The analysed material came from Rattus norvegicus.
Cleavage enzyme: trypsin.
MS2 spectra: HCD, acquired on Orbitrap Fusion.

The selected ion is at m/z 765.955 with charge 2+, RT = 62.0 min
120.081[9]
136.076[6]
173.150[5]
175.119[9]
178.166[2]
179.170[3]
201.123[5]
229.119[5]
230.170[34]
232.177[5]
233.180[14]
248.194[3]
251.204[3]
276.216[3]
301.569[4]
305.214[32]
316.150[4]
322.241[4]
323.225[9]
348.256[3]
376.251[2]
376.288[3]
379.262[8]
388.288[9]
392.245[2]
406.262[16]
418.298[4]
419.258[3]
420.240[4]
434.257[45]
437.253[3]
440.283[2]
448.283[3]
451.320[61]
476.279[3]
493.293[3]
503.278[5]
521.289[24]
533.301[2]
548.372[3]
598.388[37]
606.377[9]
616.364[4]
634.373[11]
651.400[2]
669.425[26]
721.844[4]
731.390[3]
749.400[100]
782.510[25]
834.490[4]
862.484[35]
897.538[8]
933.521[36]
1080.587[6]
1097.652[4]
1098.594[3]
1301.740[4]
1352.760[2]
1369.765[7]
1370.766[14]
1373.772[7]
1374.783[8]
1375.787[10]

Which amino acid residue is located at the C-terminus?
That is lysine (K).

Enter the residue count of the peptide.
It has 8 residues.

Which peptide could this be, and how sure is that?
(tmtpro)-ESLDLAFK(tmtpro)
Confidence in the match: 99%

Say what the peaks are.
mz,ion
451.32,y1
598.39,y2
669.43,y3
782.51,y4
897.54,y5
1097.65,y7
434.26,b1
521.29,b2
634.37,b3
749.40,b4
862.48,b5
933.52,b6
1080.59,b7
503.28,b2-H2O
616.36,b3-H2O
731.39,b4-H2O
406.26,a1
493.29,a2
606.38,a3
834.49,a5
201.12,internal-SL
229.12,internal-LD
316.15,internal-SLD
120.08,imm. F
305.21,cleaved tag

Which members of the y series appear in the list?
y1, y2, y3, y4, y5 and y7.

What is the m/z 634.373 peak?
The peak at m/z 634.373 is b3: the first 3 residues (ESL), charge 1+.

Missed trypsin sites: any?
The peptide contains none.